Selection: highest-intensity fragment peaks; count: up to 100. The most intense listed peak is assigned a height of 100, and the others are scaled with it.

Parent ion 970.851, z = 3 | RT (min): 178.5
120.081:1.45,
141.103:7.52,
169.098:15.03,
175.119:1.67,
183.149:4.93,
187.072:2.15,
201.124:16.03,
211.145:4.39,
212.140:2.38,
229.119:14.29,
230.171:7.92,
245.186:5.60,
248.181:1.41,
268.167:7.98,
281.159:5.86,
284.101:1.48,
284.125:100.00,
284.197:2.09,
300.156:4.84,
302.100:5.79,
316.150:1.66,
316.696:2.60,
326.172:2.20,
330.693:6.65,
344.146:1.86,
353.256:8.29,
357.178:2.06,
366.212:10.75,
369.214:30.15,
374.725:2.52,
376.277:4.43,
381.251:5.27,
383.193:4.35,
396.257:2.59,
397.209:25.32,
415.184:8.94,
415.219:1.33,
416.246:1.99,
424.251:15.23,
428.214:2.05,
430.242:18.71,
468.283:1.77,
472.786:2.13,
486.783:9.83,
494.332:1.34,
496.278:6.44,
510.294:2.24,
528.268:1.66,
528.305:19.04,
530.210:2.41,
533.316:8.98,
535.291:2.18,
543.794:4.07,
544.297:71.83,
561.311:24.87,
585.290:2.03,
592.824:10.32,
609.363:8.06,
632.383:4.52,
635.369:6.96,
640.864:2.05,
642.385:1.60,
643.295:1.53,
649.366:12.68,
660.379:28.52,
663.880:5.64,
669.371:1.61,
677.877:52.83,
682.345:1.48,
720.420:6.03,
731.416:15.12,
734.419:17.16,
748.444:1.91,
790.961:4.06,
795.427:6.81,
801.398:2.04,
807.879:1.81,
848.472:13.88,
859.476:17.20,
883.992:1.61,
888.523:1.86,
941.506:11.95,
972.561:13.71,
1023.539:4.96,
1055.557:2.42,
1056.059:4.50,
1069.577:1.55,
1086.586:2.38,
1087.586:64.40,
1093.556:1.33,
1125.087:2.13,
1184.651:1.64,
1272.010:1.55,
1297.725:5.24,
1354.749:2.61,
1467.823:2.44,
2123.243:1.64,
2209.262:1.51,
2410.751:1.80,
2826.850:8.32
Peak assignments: int(PA-CO) at 141.10, int(PA) at 169.10, int(PL-CO) at 183.15, int(DA) at 187.07, int(LD-CO) at 201.12, int(PL) at 211.15, int(LD) at 229.12, cleaved tag at 230.17, y2 at 245.19, int(PLG) at 268.17, b3 2+ at 281.16, int(PAD) at 284.13, int(LGI) at 284.20, int(LDA) at 300.16, int(DAD) at 302.10, int(LDS) at 316.15, int(LDP) at 326.17, b4 2+ at 330.69, int(DLD) at 344.15, int(QLD) at 357.18, b5 2+ at 366.21, int(PLGI) at 381.25, int(DPLG) at 383.19, a2 at 396.26, int(PADI) at 397.21, int(LDAD) at 415.18, b2 at 424.25, int(AQLD) at 428.21, b6 2+ at 430.24, b7 2+ at 486.78, int(PLGIL) at 494.33, y5-H2O at 510.29, y5 at 528.31, a3 at 533.32, b8-H2O 2+ at 535.29, b8 2+ at 544.30, b3 at 561.31, b9 2+ at 592.82, y6-H2O at 609.36, a4 at 632.38, b10 2+ at 649.37, b4 at 660.38, b11 2+ at 677.88, b5 at 731.42, b12 2+ at 734.42, b13 2+ at 790.96, b14 2+ at 848.47, b6 at 859.48, b15 2+ at 883.99, b16 2+ at 941.51, b7 at 972.56, b18 2+ at 1055.56, b18 2+ isotope at 1056.06, b8-H2O at 1069.58, b8 at 1087.59, b10 at 1297.73, b11 at 1354.75, b12 at 1467.82
Best match: (+229.16)-GHHVAQLDPLGILDADLDSSVPADII (0.99)
Modified residues: a TMT 6/10/11-plex tag on the N-terminus; Explained intensity: 83%; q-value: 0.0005; Organism: Homo sapiens; Precursor neutral mass: 2909.531 Da; Specificity: one end was not made by the enzyme; Residues whose order the peaks leave open: G1-H2, L17-D18, S19-V21, P22-D24

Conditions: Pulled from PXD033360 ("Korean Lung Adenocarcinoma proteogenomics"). The sample was taken from Homo sapiens. The sample: material: lung tissue; clinical group: never-smoker lung adenocarcinoma without EGFR or ALK alteration; extract: tryptic peptides, high-pH reversed-phase fraction, global proteome; fraction: 10. The digesting enzyme was trypsin. The mass spectrometer used was Q Exactive, with HCD as the fragmentation method.